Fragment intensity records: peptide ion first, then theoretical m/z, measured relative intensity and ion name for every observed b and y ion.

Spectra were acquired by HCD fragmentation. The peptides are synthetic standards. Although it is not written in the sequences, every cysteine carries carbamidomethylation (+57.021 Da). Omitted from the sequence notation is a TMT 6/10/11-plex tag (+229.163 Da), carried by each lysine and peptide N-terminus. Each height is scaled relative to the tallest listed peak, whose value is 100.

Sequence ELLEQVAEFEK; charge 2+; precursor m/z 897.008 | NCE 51
BEGIN PEAKS
359.213[100] (b1+);
376.276[9] (y1+);
472.297[45] (b2+);
505.318[3] (y2+);
585.381[19] (b3+);
652.387[2] (y3+);
714.424[15] (b4+);
842.482[6] (b5+)
END PEAKS

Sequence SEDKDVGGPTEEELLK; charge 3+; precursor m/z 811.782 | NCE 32
BEGIN PEAKS
317.202[6] (b1+);
376.276[53] (y1+);
446.245[8] (b2+);
459.768[3] (b4++);
489.360[37] (y2+);
517.282[100] (b5++);
561.272[35] (b3+);
566.816[22] (b6++);
594.340[3] (y8++);
595.327[17] (b7++);
602.444[27] (y3+);
623.838[29] (b8++);
672.364[6] (b9++);
700.895[3] (y11++);
722.888[12] (b10++);
731.486[19] (y4+);
787.409[23] (b11++);
851.930[21] (b12++);
860.529[20] (y5+);
916.452[33] (b13++);
937.038[17] (y13++);
972.994[17] (b14++);
989.572[8] (y6+);
994.551[3] (y14++);
1029.536[7] (b15++);
1033.557[11] (b5+);
1059.073[2] (y15++);
1090.619[5] (y7+);
1132.625[5] (b6+);
1187.672[8] (y8+);
1189.646[6] (b7+);
1244.694[6] (y9+);
1246.668[8] (b8+);
1301.715[10] (y10+);
1400.783[11] (y11+);
1515.810[1] (y12+)
END PEAKS

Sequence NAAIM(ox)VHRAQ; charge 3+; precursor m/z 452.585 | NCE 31
BEGIN PEAKS
147.076[5] (y1+);
218.114[2] (y2+);
256.140[19] (y4++);
305.675[8] (y5++);
344.213[5] (b1+);
374.215[20] (y3+);
379.192[9] (y6++);
415.250[39] (b2+);
435.734[4] (y7++);
486.287[100] (b3+);
491.771[2] (b7++);
511.274[54] (y4+);
569.821[4] (b8++);
599.371[54] (b4+);
605.340[3] (b9++);
610.342[39] (y5+);
746.407[10] (b5+);
757.377[12] (y6+);
845.475[2] (b6+);
870.461[2] (y7+)
END PEAKS

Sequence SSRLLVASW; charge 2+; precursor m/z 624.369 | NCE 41
BEGIN PEAKS
205.097[100] (y1+);
292.129[68] (y2+);
317.202[16] (b1+);
337.213[30] (b4++);
363.166[5] (y3+);
393.755[59] (b5++);
404.234[14] (b2+);
443.290[57] (b6++);
478.808[41] (b7++);
522.324[35] (b8++);
560.335[19] (b3+);
673.419[16] (b4+);
786.503[32] (b5+);
844.504[8] (y7+);
885.572[27] (b6+);
931.536[11] (y8+);
956.609[19] (b7+);
1043.641[11] (b8+)
END PEAKS

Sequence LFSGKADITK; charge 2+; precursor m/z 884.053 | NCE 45
BEGIN PEAKS
343.254[100] (b1+);
376.276[51] (y1+);
477.323[38] (y2+);
490.323[47] (b2+);
496.321[2] (b5++);
577.355[23] (b3+);
589.353[15] (b7++);
590.407[45] (y3+);
595.879[3] (y7++);
634.376[14] (b4+);
639.395[3] (y8++);
705.434[15] (y4+);
712.929[2] (y9++);
776.472[14] (y5+);
991.634[24] (b5+);
1062.671[7] (b6+);
1177.698[60] (b7+);
1190.751[5] (y7+);
1277.783[5] (y8+);
1290.782[3] (b8+)
END PEAKS

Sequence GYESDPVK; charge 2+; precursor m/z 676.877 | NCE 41
BEGIN PEAKS
287.192[14] (b1+);
376.276[40] (y1+);
450.255[11] (b2+);
475.344[6] (y2+);
572.397[100] (y3+);
579.298[19] (b3+);
666.330[10] (b4+);
687.424[3] (y4+);
774.456[4] (y5+);
781.357[88] (b5+);
878.409[4] (b6+);
903.498[2] (y6+);
977.478[5] (b7+);
1066.562[1] (y7+)
END PEAKS